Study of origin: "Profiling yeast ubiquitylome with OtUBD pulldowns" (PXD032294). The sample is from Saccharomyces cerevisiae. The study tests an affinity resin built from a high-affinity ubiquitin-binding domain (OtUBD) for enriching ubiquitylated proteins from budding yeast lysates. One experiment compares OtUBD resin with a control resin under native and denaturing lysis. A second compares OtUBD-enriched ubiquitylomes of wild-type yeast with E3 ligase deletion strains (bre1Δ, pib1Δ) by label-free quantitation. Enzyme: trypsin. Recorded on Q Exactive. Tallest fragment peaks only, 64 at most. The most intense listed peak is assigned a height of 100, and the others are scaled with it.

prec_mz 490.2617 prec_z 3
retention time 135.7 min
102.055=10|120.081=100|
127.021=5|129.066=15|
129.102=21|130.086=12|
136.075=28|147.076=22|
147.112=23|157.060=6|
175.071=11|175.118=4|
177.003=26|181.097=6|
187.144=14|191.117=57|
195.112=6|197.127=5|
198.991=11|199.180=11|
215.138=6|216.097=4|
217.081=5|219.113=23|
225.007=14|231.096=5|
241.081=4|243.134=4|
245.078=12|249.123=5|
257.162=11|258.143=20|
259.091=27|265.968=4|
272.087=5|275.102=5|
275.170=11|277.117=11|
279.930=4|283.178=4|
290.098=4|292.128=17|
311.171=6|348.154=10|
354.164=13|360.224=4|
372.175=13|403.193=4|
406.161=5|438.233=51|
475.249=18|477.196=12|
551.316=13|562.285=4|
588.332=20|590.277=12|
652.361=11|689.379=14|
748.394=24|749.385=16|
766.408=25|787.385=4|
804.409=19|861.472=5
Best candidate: AFEELINTIYQK [99%]
Theoretical neutral mass: 1467.7609 Da; Precursor error: +1.6 ppm; Matched intensity: 70%; Protein match: GTP-binding protein YPT31/YPT8 (YPT31, P38555); Residues: 166-177
Peak assignments:
147.112	y1 +K
275.170	y2 +Q
438.233	y3 +Y
551.316	y4 +I
652.361	y5 +T
766.408	y6 +N
219.113	b2 +AF
348.154	b3 +E
477.196	b4 +E
590.277	b5 +L
129.102	y1-18
130.086	y1-17
257.162	y2-18
258.143	y2-17
748.394	y6-18
749.385	y6-17
861.472	y7-18
191.117	a2
562.285	a5
187.144	TI-28 internal
197.127	TI-18 internal
215.138	TI internal
216.097	NT internal
231.096	EE-28 internal
241.081	EE-18 internal
243.134	EL internal
249.123	FE-28 internal
259.091	EE internal
277.117	FE internal
292.128	YQ internal
354.164	EEL-18 internal
372.175	EEL internal
406.161	FEE internal
102.055	imm(E)
120.081	imm(F)
136.075	imm(Y)